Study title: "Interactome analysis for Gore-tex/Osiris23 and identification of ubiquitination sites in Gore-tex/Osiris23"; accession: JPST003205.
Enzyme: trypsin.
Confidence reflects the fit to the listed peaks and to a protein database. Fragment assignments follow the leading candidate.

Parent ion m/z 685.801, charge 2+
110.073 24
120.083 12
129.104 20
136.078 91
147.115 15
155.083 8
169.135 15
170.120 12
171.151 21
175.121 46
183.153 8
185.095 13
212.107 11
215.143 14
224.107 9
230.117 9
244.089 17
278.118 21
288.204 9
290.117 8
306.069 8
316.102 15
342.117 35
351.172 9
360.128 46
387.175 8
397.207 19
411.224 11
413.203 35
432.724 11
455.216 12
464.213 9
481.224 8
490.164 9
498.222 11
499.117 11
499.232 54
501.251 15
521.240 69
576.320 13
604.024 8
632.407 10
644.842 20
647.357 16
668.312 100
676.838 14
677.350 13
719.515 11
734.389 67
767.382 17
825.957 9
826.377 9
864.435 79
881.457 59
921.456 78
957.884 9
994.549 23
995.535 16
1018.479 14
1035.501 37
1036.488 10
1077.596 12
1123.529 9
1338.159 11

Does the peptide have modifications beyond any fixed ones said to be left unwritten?
Negative.

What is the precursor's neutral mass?
With 1.00728 as the proton mass, (m/z − 1.00728) × 2 = 1369.587 Da.

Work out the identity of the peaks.
175.121	y1 +R
464.213	y4 +SSD
521.240	y5 +G
668.312	y6 +F
767.382	y7 +V
864.435	y8 +P
432.724	y8++
921.456	y9 +G
1035.501	y10 +N
1018.479	y10-NH3
490.164	b5-NH3
120.083	immonium F
136.078	immonium Y

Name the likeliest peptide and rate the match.
  GDYNGPVFGSSDR, 99%

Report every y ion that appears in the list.
y1, y4, y5, y6, y7, y8, y9 and y10.

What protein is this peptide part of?
Ergic53, isoform A (ergic53, Q9V3A8), residues 121 to 133.